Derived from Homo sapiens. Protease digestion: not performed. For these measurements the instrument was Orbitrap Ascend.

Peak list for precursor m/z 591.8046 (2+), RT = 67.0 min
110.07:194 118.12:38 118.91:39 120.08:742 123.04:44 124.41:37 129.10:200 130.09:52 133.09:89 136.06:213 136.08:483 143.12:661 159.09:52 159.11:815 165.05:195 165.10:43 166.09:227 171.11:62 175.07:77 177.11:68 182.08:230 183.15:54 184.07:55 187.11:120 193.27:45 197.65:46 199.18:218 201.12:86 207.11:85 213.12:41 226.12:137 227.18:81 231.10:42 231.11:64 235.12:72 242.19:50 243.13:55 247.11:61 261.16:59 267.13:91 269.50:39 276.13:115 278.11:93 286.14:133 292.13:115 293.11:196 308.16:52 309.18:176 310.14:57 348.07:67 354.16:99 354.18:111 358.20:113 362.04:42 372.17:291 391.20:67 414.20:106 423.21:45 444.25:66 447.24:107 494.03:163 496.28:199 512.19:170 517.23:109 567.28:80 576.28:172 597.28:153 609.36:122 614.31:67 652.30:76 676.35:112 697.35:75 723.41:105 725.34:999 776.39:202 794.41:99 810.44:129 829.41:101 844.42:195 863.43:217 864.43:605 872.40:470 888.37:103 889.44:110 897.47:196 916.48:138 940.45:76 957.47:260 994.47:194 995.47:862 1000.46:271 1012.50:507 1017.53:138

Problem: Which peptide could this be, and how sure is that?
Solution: GLDSSNLKTTF
Conf.: high, 99%

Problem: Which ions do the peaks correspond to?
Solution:
120.08,imm. F
143.12,a2
166.09,y1
171.11,b2
267.13,y2
286.14,b3
496.28,y4
609.36,y5
723.41,y6
810.44,y7
897.47,y8
916.48,b9
995.47,y9-NH3
1012.50,y9
1017.53,b10
Probable second peptide in the scan: SVMSTVEWNK, charge 2, m/z 590.79; its peaks: b2 187.11, y2 261.16, y3 447.24, y4 576.28, y7 863.43, y8 994.47